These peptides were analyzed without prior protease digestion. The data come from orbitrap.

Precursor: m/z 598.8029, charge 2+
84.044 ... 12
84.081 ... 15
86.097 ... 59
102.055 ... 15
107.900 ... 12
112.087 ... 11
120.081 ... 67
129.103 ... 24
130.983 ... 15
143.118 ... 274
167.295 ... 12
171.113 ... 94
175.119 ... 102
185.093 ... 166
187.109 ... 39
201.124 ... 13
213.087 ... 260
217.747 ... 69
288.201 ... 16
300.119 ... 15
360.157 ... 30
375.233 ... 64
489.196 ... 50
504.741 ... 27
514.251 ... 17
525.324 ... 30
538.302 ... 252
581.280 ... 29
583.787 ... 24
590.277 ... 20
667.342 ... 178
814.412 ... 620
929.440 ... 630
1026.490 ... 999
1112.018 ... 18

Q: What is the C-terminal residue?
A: The residue is arginine (R).

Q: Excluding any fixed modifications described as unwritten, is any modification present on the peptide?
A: No, there is none to report.

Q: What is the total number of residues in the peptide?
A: The peptide has 10 residues.

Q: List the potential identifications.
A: AVPDFEYSIR (prob. 99%)

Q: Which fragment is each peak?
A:
* 84.044 = immonium E-H2O
* 86.097 = immonium L/I
* 102.055 = immonium E
* 112.087 = immonium R-NH3
* 120.081 = immonium F
* 143.118 = a2
* 171.113 = b2
* 175.119 = y1
* 185.093 = internal-PD-CO
* 201.124 = internal-SI
* 213.087 = internal-PD
* 288.201 = y2
* 360.157 = internal-PDF
* 375.233 = y3
* 489.196 = internal-PDFE
* 504.741 = y8-H2O^2
* 538.302 = y4
* 667.342 = y5
* 814.412 = y6
* 929.440 = y7
* 1026.490 = y8

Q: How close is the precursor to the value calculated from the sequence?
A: That is an error of +3.3 ppm, since the calculated m/z is 598.8009.

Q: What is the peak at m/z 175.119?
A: The ion y1 gives the peak at m/z 175.119; it corresponds to the last residue (R), charge 1+.

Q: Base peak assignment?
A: mz=1026.490; ion=y8; description=the last 8 residues (PDFEYSIR), charge 1+

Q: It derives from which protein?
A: Kelch-like protein 8 (KLHL8, Q9P2G9), residues 300 to 309.